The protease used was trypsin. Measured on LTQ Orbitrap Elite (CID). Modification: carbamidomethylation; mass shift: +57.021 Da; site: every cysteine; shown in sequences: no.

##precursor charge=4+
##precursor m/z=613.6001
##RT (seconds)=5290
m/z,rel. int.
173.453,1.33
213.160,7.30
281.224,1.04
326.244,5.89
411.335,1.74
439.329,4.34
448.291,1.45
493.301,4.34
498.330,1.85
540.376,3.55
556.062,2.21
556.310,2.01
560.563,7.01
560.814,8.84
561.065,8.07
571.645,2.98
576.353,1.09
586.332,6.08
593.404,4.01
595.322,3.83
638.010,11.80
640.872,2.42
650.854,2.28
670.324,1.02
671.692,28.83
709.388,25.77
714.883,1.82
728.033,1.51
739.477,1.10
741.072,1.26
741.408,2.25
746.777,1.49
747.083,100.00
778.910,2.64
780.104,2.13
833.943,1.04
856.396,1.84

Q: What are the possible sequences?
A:
#1 LVIITAGARQQEGESRLNLVQR (prob. 99%)

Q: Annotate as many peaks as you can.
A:
- y20+++, 747.083
- y18+++, 671.692
- y19+++, 709.388
- y17+++, 638.010
- y20++++ M+1, 560.814
- y20++++ M+2, 561.065
- b2, 213.160
- y20++++, 560.563
- y10++, 586.332
- b3, 326.244
- b4, 439.329
- y8++, 493.301
- b6-H2O, 593.404
- y15+++, 595.322
- b5, 540.376
- y14+++, 571.645
- y13++, 778.910
- b12++, 640.872
- y11++, 650.854
- y21+++, 780.104
- y12++, 714.883
- a4, 411.335
- b9++, 448.291
- b8, 739.477
- b11++, 576.353